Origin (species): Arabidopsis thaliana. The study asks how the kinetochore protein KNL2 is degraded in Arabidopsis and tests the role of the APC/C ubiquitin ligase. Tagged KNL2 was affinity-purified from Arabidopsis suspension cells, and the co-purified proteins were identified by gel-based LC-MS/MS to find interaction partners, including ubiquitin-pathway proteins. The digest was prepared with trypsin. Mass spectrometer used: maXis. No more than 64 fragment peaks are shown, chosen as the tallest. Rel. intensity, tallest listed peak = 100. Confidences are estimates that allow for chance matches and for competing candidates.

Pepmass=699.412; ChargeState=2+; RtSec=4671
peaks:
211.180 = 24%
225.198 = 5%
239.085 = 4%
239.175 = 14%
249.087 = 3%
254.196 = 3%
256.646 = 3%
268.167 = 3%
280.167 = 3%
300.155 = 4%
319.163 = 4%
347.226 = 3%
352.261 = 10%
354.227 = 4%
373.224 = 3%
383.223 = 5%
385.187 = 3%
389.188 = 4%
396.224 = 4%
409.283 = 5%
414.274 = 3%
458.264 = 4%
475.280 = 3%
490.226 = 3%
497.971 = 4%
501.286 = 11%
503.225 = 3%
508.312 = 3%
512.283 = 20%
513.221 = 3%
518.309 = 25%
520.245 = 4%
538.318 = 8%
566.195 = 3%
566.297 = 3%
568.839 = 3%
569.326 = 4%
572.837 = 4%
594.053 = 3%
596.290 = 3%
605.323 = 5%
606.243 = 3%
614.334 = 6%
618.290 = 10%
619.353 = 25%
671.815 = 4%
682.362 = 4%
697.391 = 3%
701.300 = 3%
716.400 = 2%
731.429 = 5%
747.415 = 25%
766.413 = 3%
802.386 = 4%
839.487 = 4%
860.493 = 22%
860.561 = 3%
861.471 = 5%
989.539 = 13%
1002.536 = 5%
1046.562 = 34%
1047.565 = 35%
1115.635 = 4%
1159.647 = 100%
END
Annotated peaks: y4 (518.309) | y5 (619.353) | y6 (747.415) | y7 (860.493) | y8 (989.539) | y9 (1046.562) | y10 (1159.647) | b2 (239.175) | b3 (352.261) | b4 (409.283) | b5 (538.318) | y4-NH3 (501.286) | a2 (211.180) | int LGE (300.155) | y9 isotope (1047.565)
Peptide call: [+26.0157]-LVLGELQTPFVR, probable
Theoretical neutral mass: 1396.8078 Da
Matched intensity: 64%
Bonds covered: 7 of 11
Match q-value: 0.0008
Measured neutral mass: 1396.809 Da
Order not fixed by the main ion series: L1-V2, P9-R12